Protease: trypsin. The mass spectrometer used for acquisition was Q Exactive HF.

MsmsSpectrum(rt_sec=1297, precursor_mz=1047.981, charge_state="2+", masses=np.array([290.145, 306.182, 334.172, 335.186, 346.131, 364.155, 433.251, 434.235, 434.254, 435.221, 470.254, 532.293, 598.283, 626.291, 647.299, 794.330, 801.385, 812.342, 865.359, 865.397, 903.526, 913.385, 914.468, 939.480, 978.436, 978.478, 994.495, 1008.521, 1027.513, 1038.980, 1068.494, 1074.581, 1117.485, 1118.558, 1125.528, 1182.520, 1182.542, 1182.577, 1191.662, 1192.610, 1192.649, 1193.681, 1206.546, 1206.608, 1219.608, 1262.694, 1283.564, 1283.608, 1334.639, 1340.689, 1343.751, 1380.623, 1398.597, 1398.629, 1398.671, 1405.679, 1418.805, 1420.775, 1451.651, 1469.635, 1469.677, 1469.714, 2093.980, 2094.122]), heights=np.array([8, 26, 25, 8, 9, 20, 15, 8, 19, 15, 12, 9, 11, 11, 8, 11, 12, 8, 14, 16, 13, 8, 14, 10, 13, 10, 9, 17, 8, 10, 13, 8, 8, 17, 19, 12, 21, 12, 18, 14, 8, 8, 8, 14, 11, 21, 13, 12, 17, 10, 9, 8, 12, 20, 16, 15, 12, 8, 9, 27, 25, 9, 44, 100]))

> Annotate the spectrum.
290.145 y(2)+ | 647.299 y(5)+ | 794.330 y(6)+ | 865.359 y(7)+ | 1125.528 y(9)+ | 1182.542 y(10)+ | 1283.608 y(11)+ | 1398.629 y(12)+ | 1469.677 y(13)+ | 364.155 b(3)+ | 626.291 b(5)+ | 812.342 b(7)+ | 913.385 b(8)+ | 1117.485 b(10)+ | 1380.623 y(12)-H2O+ | 1451.651 y(13)-H2O+ | 598.283 a(5)+ | 1038.980 precursor-H2O++

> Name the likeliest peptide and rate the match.
FTDVYADTGFLAM(+15.99)DLEDR
ID confidence: confident, 99%

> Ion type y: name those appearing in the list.
y2, y5, y6, y7, y9, y10, y11, y12 and y13.

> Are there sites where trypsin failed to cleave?
Missed sites: 0.